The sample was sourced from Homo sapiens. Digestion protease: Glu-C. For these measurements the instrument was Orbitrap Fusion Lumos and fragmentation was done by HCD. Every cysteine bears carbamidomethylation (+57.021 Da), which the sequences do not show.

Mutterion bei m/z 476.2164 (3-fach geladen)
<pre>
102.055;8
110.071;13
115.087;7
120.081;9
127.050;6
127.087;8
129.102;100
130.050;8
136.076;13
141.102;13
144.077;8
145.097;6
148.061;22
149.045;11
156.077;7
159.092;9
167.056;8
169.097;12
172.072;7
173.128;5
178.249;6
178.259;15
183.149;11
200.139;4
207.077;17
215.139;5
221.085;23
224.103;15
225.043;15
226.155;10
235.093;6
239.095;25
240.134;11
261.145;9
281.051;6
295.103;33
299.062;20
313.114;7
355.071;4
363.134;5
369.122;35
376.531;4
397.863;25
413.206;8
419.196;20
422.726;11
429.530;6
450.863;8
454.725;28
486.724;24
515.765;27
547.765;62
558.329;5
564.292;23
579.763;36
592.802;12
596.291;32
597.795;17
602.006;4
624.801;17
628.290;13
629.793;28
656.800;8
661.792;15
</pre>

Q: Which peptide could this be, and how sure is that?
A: NGPWM[Oxidation]RFM[Oxidation]RAE (confidence 0.99)

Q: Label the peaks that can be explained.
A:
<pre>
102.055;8 [imm(E)]
110.071;13 [n/a]
115.087;7 [n/a]
120.081;9 [imm(F)]
127.050;6 [n/a]
127.087;8 [n/a]
129.102;100 [n/a]
130.050;8 [y1-H2O]
136.076;13 [n/a]
141.102;13 [n/a]
144.077;8 [a2]
145.097;6 [n/a]
148.061;22 [y1]
149.045;11 [n/a]
156.077;7 [n/a]
159.092;9 [imm(W)]
167.056;8 [n/a]
169.097;12 [n/a]
172.072;7 [b2]
173.128;5 [n/a]
178.249;6 [n/a]
178.259;15 [n/a]
183.149;11 [n/a]
200.139;4 [n/a]
207.077;17 [n/a]
215.139;5 [n/a]
221.085;23 [n/a]
224.103;15 [n/a]
225.043;15 [n/a]
226.155;10 [n/a]
235.093;6 [n/a]
239.095;25 [n/a]
240.134;11 [n/a]
261.145;9 [n/a]
281.051;6 [n/a]
295.103;33 [n/a]
299.062;20 [n/a]
313.114;7 [n/a]
355.071;4 [n/a]
363.134;5 [n/a]
369.122;35 [n/a]
376.531;4 [n/a]
397.863;25 [n/a]
413.206;8 [y6++]
419.196;20 [y9+++]
422.726;11 [n/a]
429.530;6 [n/a]
450.863;8 [n/a]
454.725;28 [y7-CH4SO++]
486.724;24 [y7++]
515.765;27 [n/a]
547.765;62 [y8-CH4SO++]
558.329;5 [n/a]
564.292;23 [n/a]
579.763;36 [y8++]
592.802;12 [n/a]
596.291;32 [y9-CH4SO++]
597.795;17 [n/a]
602.006;4 [n/a]
624.801;17 [y10-CH4SO++]
628.290;13 [y9++]
629.793;28 [n/a]
656.800;8 [y10++]
661.792;15 [n/a]
</pre>